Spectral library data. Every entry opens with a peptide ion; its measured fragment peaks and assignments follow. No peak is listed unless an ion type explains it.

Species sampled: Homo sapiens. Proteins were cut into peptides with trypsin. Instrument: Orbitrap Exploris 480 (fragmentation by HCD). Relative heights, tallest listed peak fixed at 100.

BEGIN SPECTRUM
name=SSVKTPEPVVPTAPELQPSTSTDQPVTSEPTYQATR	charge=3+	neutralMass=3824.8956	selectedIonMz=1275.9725
Ion m/z	norm. int. %	Ion
169.13	7	internal PV-CO
175.12	6	y_1
181.10	6	internal TP-H2O
197.13	8	internal PV
199.11	4	internal TP
227.10	16	internal PE
252.13	7	internal PTA-H2O
270.14	7	internal PTA
276.17	5	y_2
296.20	6	internal PVV
298.18	4	internal VPT
340.19	11	internal PEL
347.20	10	y_3
402.23	7	b_4
423.22	5	internal PEPV
468.24	24	internal PELQ
475.26	11	y_4
485.27	4	b_5-H2O
496.24	12	internal PTAPE
503.28	17	b_5
522.29	8	internal PEPVV
589.24	9	internal PSTSTD
609.32	11	internal PTAPEL
638.33	6	y_5
675.34	8	y_12++
711.36	3	b_7-H2O
729.38	15	b_7
730.37	8	y_13-H2O++
739.38	4	y_6
836.43	78	y_7
907.49	5	b_9-H2O
925.50	13	b_9
965.47	19	y_8
1006.55	22	b_10-H2O
1024.57	78	b_10
1033.49	27	y_19++
1052.50	29	y_9
1088.52	5	y_20-H2O++
1153.55	47	y_10
1222.68	5	b_12
1252.62	10	y_11
1265.71	3	a_13
1267.11	13	y_23++
1293.70	27	b_13
1332.65	3	y_12-NH3
1349.67	100	y_12
1392.68	3	y_26-H2O++
1401.68	17	y_26++
1460.70	10	y_13-NH3
1477.73	22	y_13
1519.79	3	b_15
1592.75	13	y_14
1632.89	8	b_16
1693.81	9	y_15
1742.93	3	b_17-H2O
1760.95	24	b_17
1780.84	10	y_16
1881.88	4	y_17
2065.96	37	y_19
END SPECTRUM
Estimated confidence: confident, 99%

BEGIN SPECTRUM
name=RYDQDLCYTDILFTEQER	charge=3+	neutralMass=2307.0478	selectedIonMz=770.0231
Ion m/z	norm. int. %	Ion
120.08	66	F immonium
136.08	88	Y immonium
158.09	8	y_1-NH3
175.12	41	y_1
199.07	9	internal TD-H2O
201.12	21	internal DL-CO
217.08	10	internal TD
229.12	8	internal DL
233.17	8	internal LF-CO
244.09	17	internal DQ
258.11	8	internal EQ
261.16	8	internal LF
396.19	10	b_6++
432.22	10	y_3
435.20	9	b_3
447.69	11	b_7++
561.26	20	y_4
662.31	44	y_5
678.28	22	b_5
791.37	31	b_6
809.38	100	y_6
894.38	52	b_7
922.46	57	y_7
1035.55	15	y_8
1057.45	12	b_8
1150.57	9	y_9
1251.62	8	y_10
1273.51	85	b_10
END SPECTRUM
Estimated confidence: confident, 99%